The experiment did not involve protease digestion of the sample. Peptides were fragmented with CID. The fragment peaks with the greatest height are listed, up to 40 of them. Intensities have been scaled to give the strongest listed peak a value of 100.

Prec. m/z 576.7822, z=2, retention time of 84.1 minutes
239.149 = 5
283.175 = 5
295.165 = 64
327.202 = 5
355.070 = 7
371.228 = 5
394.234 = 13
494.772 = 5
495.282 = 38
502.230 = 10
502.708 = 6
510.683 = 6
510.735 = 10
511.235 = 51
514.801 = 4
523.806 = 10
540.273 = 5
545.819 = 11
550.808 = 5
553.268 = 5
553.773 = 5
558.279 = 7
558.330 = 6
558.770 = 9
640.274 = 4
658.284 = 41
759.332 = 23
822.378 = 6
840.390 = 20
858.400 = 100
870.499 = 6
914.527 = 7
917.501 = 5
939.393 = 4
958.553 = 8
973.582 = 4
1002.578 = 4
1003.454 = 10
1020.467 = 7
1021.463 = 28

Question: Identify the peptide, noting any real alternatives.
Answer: EWDQVTVYL, 0.99

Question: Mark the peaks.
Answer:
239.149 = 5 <unassigned>
283.175 = 5 <unassigned>
295.165 = 64 <y2>
327.202 = 5 <unassigned>
355.070 = 7 <unassigned>
371.228 = 5 <unassigned>
394.234 = 13 <y3>
494.772 = 5 <unassigned>
495.282 = 38 <y4>
502.230 = 10 <unassigned>
502.708 = 6 <unassigned>
510.683 = 6 <unassigned>
510.735 = 10 <unassigned>
511.235 = 51 <unassigned>
514.801 = 4 <unassigned>
523.806 = 10 <unassigned>
540.273 = 5 <unassigned>
545.819 = 11 <unassigned>
550.808 = 5 <unassigned>
553.268 = 5 <unassigned>
553.773 = 5 <unassigned>
558.279 = 7 <unassigned>
558.330 = 6 <unassigned>
558.770 = 9 <unassigned>
640.274 = 4 <b5-H2O>
658.284 = 41 <b5>
759.332 = 23 <b6>
822.378 = 6 <unassigned>
840.390 = 20 <b7-H2O>
858.400 = 100 <b7>
870.499 = 6 <unassigned>
914.527 = 7 <unassigned>
917.501 = 5 <unassigned>
939.393 = 4 <unassigned>
958.553 = 8 <unassigned>
973.582 = 4 <unassigned>
1002.578 = 4 <unassigned>
1003.454 = 10 <b8-H2O>
1020.467 = 7 <unassigned>
1021.463 = 28 <b8>

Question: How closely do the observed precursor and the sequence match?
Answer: The error is 0.0 ppm relative to the theoretical m/z of 576.7822.

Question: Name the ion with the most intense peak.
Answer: The peak at m/z 858.400 is assigned to b7, which represents the first 7 residues (EWDQVTV), charge 1+.

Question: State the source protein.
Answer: Ribosomal biogenesis protein LAS1L (LAS1L, Q9Y4W2), residues 50 to 58.

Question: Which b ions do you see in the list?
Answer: b5, b6, b7 and b8.